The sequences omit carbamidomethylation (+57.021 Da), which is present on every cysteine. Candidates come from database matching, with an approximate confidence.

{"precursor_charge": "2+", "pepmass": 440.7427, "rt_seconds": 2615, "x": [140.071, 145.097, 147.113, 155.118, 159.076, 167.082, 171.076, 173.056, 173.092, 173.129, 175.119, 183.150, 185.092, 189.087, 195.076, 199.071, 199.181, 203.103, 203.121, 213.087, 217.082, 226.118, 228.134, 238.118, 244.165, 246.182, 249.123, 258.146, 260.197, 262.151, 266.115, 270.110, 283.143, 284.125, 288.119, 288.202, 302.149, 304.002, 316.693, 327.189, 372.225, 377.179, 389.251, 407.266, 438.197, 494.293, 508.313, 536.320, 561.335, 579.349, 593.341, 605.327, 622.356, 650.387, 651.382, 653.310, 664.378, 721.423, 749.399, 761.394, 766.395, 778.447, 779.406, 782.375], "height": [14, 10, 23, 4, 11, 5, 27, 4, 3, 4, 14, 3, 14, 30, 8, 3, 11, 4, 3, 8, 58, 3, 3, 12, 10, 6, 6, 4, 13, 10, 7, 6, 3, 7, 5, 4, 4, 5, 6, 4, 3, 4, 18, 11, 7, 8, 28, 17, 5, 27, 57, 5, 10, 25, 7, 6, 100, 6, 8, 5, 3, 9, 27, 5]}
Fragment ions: 147.11 = y1, 260.20 = y2, 407.27 = y3, 508.31 = y4, 579.35 = y5, 650.39 = y6, 561.34 = y5-H2O, 316.69 = y6-H2O^2, 213.09 = b2-H2O, 284.13 = b3-H2O, 203.10 = a2
ID: ETAATFLK
Est. probability: 99%
Could also be: none
Modifications: none; Chemical formula: C40H65N9O13; Calculated mass: 879.4702 Da; Cleavages seen: 6 of 7; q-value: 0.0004; Species: Bos taurus; Order not fixed by the main ion series: E1-T2
Probably mixed in: TDAGFTLR (2+), giving 175.12 = y1, 217.08 = b2, 288.12 = b3, 288.20 = y2, 389.25 = y3, 536.32 = y4, 593.34 = y5, 664.38 = y6, 779.41 = y7

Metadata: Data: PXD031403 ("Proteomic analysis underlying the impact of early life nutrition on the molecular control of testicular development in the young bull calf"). The sample was sourced from Bos taurus. Digestion was done with trypsin. Recorded with HCD fragmentation (instrument: Q Exactive).